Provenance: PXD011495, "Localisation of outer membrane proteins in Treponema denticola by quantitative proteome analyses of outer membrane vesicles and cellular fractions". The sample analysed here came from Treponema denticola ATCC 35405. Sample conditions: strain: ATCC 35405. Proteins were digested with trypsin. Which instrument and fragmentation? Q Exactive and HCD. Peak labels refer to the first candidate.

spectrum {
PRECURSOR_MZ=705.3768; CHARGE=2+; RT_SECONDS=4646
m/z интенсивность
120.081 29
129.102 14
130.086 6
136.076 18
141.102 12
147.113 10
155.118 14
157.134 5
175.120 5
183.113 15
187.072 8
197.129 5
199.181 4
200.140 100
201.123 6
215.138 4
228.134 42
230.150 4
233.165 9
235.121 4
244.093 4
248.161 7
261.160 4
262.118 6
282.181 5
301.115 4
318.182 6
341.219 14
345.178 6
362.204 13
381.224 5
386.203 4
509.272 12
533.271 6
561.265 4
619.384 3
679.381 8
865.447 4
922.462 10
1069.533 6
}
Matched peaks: 120.081 [F immonium], 129.102 [y1-H2O], 130.086 [y1-NH3], 147.113 [y1], 187.072 [int GE], 200.140 [a2], 228.134 [b2], 230.150 [y2-H2O], 233.165 [int LF-CO], 244.093 [int GGE], 248.161 [y2], 261.160 [int LF], 262.118 [int FN], 301.115 [int GGEG], 318.182 [int LFG], 341.219 [b3], 345.178 [y3-NH3], 362.204 [y3], 509.272 [y4], 679.381 [y6], 865.447 [y8], 922.462 [y9], 1069.533 [y10]
Best hit: NILFGGEGLFNTK (0.99)
Mods: none | Calculated monoisotopic mass: 1408.7351 Da | Mass error: +2.8 ppm | Matched intensity: 73% | Protein: TIGR00266 family protein (TDE_0845, Q73PF4) | Organism: Treponema denticola | Neutral mass: 1408.739 Da | Stretches of unproven order: N1-I2, G6-E7, G8-L9